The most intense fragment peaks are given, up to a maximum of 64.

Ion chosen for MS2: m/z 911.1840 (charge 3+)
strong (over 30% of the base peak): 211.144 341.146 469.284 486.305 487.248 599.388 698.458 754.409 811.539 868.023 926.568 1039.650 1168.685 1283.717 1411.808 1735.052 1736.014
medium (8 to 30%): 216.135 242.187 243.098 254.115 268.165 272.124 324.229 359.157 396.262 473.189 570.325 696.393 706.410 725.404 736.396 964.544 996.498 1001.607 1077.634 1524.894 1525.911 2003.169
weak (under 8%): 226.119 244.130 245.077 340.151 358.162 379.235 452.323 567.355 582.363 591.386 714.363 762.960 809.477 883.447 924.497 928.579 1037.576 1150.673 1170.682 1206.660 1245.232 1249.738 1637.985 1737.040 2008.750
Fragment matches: 486.305 y4, 599.388 y5, 698.458 y6, 811.539 y7, 926.568 y8, 1039.650 y9, 1168.685 y10, 1283.717 y11, 1411.808 y12, 706.410 y12²⁺, 1524.894 y13, 762.960 y13²⁺, 1637.985 y14, 1735.052 y15, 868.023 y15²⁺, 226.119 b2, 469.284 y4-NH3, 582.363 y5-NH3, 1150.673 y10-H2O, 1245.232 y23-NH3²⁺, 211.144 internal PL, 216.135 internal SK, 242.187 internal LK, 244.130 internal KD, 245.077 internal DE, 254.115 internal PSS-H2O, 272.124 internal PSS, 324.229 internal PLL, 340.151 internal DEL-H2O, 358.162 internal DEL, 359.157 internal PSSS, 452.323 internal PLLK, 473.189 internal DELD, 567.355 internal PLLKD, 696.393 internal PLLKDE
Suggested sequence: QPSSSSKPVVPLLKDELDIVIPTIR (prob. 0.90)
Modifications: none
Formula: C123H211N31O38
Calculated mass: 2730.5531 Da
Cleavages seen: 13 of 24

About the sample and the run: Species sampled: Glycine max. Experimental condition: strain: Williams 82; material: stem; genotype: GmIFS2-YFP transgenic; treatment: Sclerotinia sclerotiorum infection; extract: anti-GFP co-immunoprecipitation. Proteolytic enzyme: trypsin. MS instrument: Q Exactive.